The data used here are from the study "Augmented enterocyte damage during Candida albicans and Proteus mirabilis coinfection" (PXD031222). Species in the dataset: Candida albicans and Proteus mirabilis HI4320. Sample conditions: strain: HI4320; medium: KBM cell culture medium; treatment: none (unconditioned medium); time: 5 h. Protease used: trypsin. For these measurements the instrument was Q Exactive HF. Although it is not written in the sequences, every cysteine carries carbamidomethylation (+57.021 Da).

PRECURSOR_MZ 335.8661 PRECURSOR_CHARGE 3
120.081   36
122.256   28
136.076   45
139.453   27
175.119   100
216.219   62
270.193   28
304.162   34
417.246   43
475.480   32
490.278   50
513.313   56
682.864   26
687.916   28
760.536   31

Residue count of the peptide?
Residues: 8.

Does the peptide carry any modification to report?
No.

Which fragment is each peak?
y1 = 175.119, b4 = 490.278, imm Y = 136.076, y3 = 417.246, y2 = 304.162, b2 = 270.193

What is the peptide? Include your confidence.
RIYGVLER (very high)

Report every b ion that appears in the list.
b2 and b4.